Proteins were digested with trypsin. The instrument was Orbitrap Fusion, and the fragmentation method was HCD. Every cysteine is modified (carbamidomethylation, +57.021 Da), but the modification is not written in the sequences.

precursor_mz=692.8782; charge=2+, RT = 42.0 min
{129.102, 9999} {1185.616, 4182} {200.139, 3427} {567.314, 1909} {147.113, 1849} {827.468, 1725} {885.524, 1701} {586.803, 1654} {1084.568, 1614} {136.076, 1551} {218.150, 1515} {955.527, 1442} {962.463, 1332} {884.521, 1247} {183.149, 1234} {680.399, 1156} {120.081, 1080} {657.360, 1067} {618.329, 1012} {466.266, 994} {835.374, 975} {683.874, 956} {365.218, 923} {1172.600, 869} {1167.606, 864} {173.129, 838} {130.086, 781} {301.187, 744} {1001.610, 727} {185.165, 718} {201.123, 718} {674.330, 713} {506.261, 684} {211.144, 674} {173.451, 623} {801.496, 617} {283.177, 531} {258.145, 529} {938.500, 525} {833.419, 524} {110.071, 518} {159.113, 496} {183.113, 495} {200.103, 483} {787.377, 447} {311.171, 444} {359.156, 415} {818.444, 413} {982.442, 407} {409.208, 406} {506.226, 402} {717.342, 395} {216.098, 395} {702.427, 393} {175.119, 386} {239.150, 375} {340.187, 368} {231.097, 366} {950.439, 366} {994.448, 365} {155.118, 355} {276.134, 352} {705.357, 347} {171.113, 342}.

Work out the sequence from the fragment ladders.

The precursor ion (m/z 692.8782, charge 2+) has a neutral mass of 1383.742 Da.

y fragments, read from the C-terminus, starting with one water and one proton (19.018):
y1 147.113: +128.095 = K
y2 218.150: +71.037 = A
y3 365.218: +147.068 = F
y4 466.266: +101.048 = T
y5 567.314: +101.048 = T
y6 680.399: +113.085 = L/I
y7 827.468: +147.069 = F
y8 955.527: +128.059 = Q
y9 1084.568: +129.041 = E
y10 1185.616: +101.048 = T
Delta (MH+ - last y): 199.13 = a gap that fits A + K (order open)

b-ion series, N-terminus onward, starting at 1.007 (a proton):
b2 200.139: +199.132 = a gap that fits A + K (order open)
b3 301.187: +101.048 = T
b? 705.357: +404.170 = a gap, left open
b? 818.444: +113.087 = L/I
b? 1167.606: +349.162 = a gap that fits W + Y (order open)
Subtracting water and the last b ion from MH+: 199.13 = a gap that fits A + K (order open)

Combined: {199.132}TEQFLTTFAK. These steps give only the mass of each gap. L stands for leucine or isoleucine, which have the same mass.

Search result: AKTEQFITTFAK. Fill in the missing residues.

AK accounts for the 199.132 gap (calc. 199.132).
Peptide mass: 1383.740 Da (calculated).

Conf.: 99%
Labelled peaks: 129.10 is y(1)-H2O | 1185.62 is y(10) | 200.14 is b(2) | 567.31 is y(5) | 147.11 is y(1) | 827.47 is y(7) | 1084.57 is y(9) | 218.15 is y(2) | 955.53 is y(8) | 680.40 is y(6) | 120.08 is imm(F) | 657.36 is y(11)²⁺ | 466.27 is y(4) | 683.87 is precursor-H2O²⁺ | 365.22 is y(3) | 1167.61 is b(10) | 130.09 is y(1)-NH3 | 301.19 is b(3) | 201.12 is y(2)-NH3 | 283.18 is b(3)-H2O | 938.50 is y(8)-NH3 | 183.11 is b(2)-NH3 | 359.16 is int(TEQ) | 818.44 is b(7) | 506.23 is int(TEQF) | 231.10 is int(TE) | 276.13 is int(QF) | 705.36 is b(6)